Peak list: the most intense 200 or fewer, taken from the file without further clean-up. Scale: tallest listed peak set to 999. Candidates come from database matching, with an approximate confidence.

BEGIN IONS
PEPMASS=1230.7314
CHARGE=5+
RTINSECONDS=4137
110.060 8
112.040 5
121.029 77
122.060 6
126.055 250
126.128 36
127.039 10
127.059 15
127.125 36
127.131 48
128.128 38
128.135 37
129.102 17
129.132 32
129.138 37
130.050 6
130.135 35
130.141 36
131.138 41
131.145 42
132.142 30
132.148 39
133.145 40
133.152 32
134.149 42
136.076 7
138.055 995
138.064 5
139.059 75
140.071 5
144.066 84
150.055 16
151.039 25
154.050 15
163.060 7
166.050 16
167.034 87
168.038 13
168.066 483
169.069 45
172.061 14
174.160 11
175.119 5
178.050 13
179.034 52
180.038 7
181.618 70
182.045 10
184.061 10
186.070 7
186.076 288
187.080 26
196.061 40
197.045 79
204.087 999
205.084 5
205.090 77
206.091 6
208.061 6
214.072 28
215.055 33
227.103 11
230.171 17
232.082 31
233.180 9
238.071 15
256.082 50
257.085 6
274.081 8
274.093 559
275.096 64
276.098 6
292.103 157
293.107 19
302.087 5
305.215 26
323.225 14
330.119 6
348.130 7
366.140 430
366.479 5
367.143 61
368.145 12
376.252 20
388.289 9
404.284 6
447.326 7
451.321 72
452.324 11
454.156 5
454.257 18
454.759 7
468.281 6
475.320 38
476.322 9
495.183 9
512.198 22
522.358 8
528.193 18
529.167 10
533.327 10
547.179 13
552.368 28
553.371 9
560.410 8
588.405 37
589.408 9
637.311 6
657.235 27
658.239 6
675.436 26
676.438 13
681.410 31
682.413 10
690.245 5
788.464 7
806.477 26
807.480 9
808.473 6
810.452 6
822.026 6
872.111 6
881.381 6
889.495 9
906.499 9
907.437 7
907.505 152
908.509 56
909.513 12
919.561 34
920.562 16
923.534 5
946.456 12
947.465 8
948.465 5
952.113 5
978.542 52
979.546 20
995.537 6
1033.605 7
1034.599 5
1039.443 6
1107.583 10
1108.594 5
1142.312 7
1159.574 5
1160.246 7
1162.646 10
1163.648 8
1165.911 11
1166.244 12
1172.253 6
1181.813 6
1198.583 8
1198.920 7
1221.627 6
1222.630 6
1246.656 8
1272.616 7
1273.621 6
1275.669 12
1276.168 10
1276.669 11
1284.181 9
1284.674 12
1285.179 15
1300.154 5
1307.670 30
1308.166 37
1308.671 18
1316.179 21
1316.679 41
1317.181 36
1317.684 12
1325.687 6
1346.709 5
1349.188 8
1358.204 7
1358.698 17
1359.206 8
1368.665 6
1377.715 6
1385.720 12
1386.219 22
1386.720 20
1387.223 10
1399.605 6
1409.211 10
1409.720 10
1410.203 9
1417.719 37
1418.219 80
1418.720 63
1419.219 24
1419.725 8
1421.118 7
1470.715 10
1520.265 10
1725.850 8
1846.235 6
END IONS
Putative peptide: (tmtpro)-AVISMLNETM(ox)NEAPEETK(tmtpro), glycosylated (about 3518 Da of glycan, composition uncertain), 90%
Measured neutral mass: 6148.621 Da
Interpreted peaks:
- 126.128: reporter
- 127.125: reporter
- 127.131: reporter
- 128.128: reporter
- 128.135: reporter
- 129.132: reporter
- 129.138: reporter
- 130.135: reporter
- 130.141: reporter
- 131.138: reporter
- 131.145: reporter
- 132.142: reporter
- 132.148: reporter
- 133.145: reporter
- 133.152: reporter
- 134.149: reporter
- 138.055: HexNAc fragment
- 139.059: HexNAc fragment iso1
- 144.066: HexNAc fragment
- 168.066: HexNAc-2H2O
- 169.069: HexNAc-2H2O iso1
- 186.076: HexNAc-H2O
- 187.080: HexNAc-H2O iso1
- 204.087: HexNAc
- 205.090: HexNAc iso1
- 227.103: int PE
- 274.093: NeuAc-H2O
- 275.096: NeuAc-H2O iso1
- 276.098: NeuAc-H2O iso2
- 292.103: NeuAc
- 293.107: NeuAc iso1
- 305.215: whole tag
- 366.140: HexHexNAc
- 367.143: HexHexNAc iso1
- 368.145: HexHexNAc iso2
- 376.252: b1
- 451.321: y1
- 452.324: y1 iso1
- 454.257: y5^2
- 454.759: y5^2 iso1
- 475.320: b2
- 476.322: b2 iso1
- 512.198: HexHexNAcFuc
- 528.193: Hex2HexNAc
- 552.368: y2
- 553.371: y2 iso1
- 588.405: b3
- 589.408: b3 iso1
- 657.235: HexHexNAcNeuAc
- 658.239: HexHexNAcNeuAc iso1
- 675.436: b4
- 676.438: b4 iso1
- 681.410: y3
- 682.413: y3 iso1
- 806.477: b5
- 807.480: b5 iso1
- 907.505: y5
- 908.509: y5 iso1
- 909.513: y5 iso2
- 919.561: b6
- 920.562: b6 iso1
- 978.542: y6
- 979.546: y6 iso1
- 1107.583: y7
- 1108.594: y7 iso1
- 1162.646: b8
- 1163.648: b8 iso1
- 1316.179: Y0^2
- 1316.679: Y0^2 iso1
- 1317.181: Y0^2 iso2
- 1317.684: Y0^2 iso3
- 1417.719: Y1^2
- 1418.219: Y1^2 iso1
- 1418.720: Y1^2 iso2
- 1419.219: Y1^2 iso3

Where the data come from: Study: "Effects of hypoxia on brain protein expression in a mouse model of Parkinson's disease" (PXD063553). The analysed material came from Mus musculus. The sample: strain: C57BL/6J; material: substantia nigra; extract: phosphopeptide enrichment (Fe-NTA); method: TMTpro multiplex, Orbitrap LC-MS/MS; mixed conditions: alpha-synuclein monomer or preformed fibril injection, normoxia (21% oxygen) or hypoxia (11% oxygen). Enzyme: trypsin. MS2 fragmentation method: HCD.